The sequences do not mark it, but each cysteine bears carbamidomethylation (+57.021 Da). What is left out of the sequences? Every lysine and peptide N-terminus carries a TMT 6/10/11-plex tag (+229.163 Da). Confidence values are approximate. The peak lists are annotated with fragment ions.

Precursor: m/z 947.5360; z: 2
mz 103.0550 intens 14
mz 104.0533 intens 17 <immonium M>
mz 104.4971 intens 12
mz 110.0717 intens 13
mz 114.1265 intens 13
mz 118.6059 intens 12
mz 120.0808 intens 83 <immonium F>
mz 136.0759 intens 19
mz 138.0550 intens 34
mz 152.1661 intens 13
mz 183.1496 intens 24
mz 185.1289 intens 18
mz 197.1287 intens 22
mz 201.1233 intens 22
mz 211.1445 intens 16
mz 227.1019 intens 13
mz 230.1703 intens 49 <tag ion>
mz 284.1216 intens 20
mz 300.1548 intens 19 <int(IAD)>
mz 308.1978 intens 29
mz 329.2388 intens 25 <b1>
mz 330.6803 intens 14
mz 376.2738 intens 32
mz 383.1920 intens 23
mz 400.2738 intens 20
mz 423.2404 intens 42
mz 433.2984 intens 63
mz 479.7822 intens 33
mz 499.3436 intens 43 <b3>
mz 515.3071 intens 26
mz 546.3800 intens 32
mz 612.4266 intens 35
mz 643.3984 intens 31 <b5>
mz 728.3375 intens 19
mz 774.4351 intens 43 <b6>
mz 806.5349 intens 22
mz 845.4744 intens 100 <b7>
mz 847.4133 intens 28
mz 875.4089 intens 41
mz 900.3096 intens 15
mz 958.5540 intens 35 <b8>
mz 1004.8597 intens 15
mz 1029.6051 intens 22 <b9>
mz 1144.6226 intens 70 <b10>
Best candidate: VGLSGMAIADITLLSGF
Probability correct: 99%
Alternatives: none
Precursor error: +4.8 ppm
Bond coverage: 8 of 16
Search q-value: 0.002
Termini: one end was not made by the enzyme
Order not fixed by the main ion series: G2-L3, S4-G5, I11-F17

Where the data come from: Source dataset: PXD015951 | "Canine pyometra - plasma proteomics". Taxonomy: Canis lupus familiaris. Recorded for this sample: material: blood plasma. The digesting enzyme was trypsin. The mass spectrometer used for acquisition was Q Exactive Plus.